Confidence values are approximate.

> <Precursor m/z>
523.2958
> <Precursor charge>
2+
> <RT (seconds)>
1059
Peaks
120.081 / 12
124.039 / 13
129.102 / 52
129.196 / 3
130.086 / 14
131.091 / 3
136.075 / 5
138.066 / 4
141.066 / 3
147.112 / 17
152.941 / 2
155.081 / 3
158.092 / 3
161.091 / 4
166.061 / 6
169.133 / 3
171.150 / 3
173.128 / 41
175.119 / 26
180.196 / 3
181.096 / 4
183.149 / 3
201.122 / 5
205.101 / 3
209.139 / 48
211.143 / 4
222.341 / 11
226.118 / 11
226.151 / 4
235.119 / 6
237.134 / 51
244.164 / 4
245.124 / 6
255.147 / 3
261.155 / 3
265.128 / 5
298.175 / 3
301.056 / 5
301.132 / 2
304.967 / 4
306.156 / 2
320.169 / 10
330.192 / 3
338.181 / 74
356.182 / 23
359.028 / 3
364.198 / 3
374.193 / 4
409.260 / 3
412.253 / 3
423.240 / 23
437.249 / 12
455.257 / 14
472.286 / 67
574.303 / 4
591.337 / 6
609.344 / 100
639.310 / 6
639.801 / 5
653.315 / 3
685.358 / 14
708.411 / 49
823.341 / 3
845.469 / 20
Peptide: TVHVHPLSR
Reliability: very strong
Other candidates: none in contention
Modifications: none
Formula: C46H76N16O12
Calculated mass: 1044.5829 Da
Precursor error: -5.6 ppm
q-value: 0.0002
Species: Mus musculus
Residues whose order the peaks leave open: T1-V2, P6-S8
Explained peaks: 609.344 y5 | 338.181 b3 | 472.286 y4 | 237.134 VH internal | 708.411 y6 | 209.139 VH-CO internal | 173.128 a2 | 175.119 y1 | 423.240 y7²⁺ | 845.469 y7 | 455.257 y4-NH3 | 437.249 b4 | 320.169 b3-H2O | 591.337 y5-H2O | 245.124 y2-NH3 | 235.119 HP internal | 201.122 b2 | 574.303 b5 | 374.193 HVH internal | 211.143 PL internal | 298.175 PLS internal | 158.092 y1-NH3 | 183.149 PL-CO internal

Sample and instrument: Sample organism: Mus musculus. Sample conditions: material: male germ cells; fraction: fraction 4. The sample was digested using trypsin. Peptides were fragmented with HCD and the spectra were recorded on Q Exactive HF.